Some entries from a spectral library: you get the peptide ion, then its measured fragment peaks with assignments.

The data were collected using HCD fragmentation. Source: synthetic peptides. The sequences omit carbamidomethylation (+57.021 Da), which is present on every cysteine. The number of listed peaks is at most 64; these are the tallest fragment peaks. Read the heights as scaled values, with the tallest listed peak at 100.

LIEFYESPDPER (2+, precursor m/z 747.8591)
120.08 13 imm F
129.10 9
136.08 12 imm Y
175.12 11 y1
185.13 7
199.18 100 a2
227.18 69 b2
242.15 7
243.13 11 IE internal
249.12 9 EF-CO internal
267.15 17
277.12 13 EF internal
284.20 6
293.11 7 YE internal
295.14 12
317.21 6
350.14 17
351.14 17
356.22 46 b3
390.20 8 IEF internal
401.21 65 y3
422.17 8 EFY-H2O internal
440.18 11 EFY internal
456.30 26
475.29 8 a4
503.29 10 b4
522.23 7
553.27 9 IEFY internal
560.27 10
569.23 7 EFYE internal
612.38 9
613.29 55 y5
616.28 12
635.30 6
638.36 7
654.31 6
654.84 28
666.34 7 b5
682.32 9 y6-H2O
691.32 6 y11^2+
700.33 77 y6
703.39 10
718.38 7
719.37 12
727.40 18
729.36 9
730.36 10
738.37 14
738.88 17
739.35 19
766.37 6
811.37 7
829.37 80 y7
856.47 17
873.52 8
961.47 8 b8-H2O
976.53 10
985.49 24
992.43 85 y8
1114.55 9
1139.50 76 y9
1201.56 19
1250.55 13
1268.54 93 y10
Estimated confidence: 0.99

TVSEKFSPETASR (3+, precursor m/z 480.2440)
101.07 4
129.10 26
136.08 16
143.12 6
147.11 6
171.11 7
173.13 83 a2
175.12 5 y1
185.16 6
200.14 6
201.12 27 b2
213.16 4
215.14 6
243.13 4
261.09 3
262.15 3 y2
321.67 6 y6-H2O^2+
330.67 12 y6^2+
333.19 6 y3
345.18 5 SEK internal
423.71 10
430.23 6
430.73 4
434.24 19 y4
451.87 6
455.56 3
468.90 5
469.56 3
471.75 5
474.24 8 parent-H2O^3+
474.90 7
492.25 10 SEKF internal
494.78 6
511.77 16 y9^2+
515.24 5
538.29 5
555.28 3
563.28 8 y5
571.78 3
576.29 4 y10^2+
579.28 9
581.81 20
607.29 26
610.80 14 y11-H2O^2+
619.80 100 y11^2+
628.77 6
630.32 5
638.83 8
642.33 4
660.33 24 y6
668.82 3
669.34 5 y12^2+
669.85 3
670.32 4
717.37 6
746.43 7
747.36 18 y7
779.39 5 b7
788.42 4
790.43 17
805.37 3
859.44 4
861.46 6
894.43 21 y8
Estimated confidence: 0.99